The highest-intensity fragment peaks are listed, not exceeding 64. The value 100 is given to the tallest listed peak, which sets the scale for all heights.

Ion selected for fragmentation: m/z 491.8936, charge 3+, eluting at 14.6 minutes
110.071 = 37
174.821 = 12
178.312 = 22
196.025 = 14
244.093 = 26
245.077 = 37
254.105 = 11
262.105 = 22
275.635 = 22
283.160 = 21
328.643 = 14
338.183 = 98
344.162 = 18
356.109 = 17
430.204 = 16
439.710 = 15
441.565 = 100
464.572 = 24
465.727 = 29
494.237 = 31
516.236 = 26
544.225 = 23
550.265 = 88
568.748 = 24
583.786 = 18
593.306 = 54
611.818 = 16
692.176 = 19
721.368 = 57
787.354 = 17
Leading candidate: C[Trioxidation]RHVATAHPDYR (85%)
Precursor error: +0.7 ppm
Backbone bonds with an ion: 7 of 11
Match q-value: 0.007
Neutral mass: 1472.659 Da
Residues the ladder does not order: H3-V4, T6-A7, P9-D10, Y11-R12
Assigned peaks:
110.071 H immonium
275.635 y4^2+
338.183 y2
344.162 y5^2+
430.204 y7^2+
441.565 y11^3+
465.727 y8^2+
516.236 a4
544.225 b4
550.265 y4
568.748 b10^2+
583.786 y10^2+
787.354 b7

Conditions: Species in the dataset: Yarrowia lipolytica and Rhodotorula toruloides. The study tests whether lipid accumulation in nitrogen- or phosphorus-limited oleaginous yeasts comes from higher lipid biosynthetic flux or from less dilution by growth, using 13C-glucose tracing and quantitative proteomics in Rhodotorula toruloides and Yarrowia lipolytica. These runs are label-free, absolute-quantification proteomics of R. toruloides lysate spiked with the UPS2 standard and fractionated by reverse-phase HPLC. Conditions of this sample: strain: IFO0880; material: cells; method: label-free data-dependent acquisition, Orbitrap Fusion Lumos. Digestion protease: trypsin. Fragmentation was done with HCD.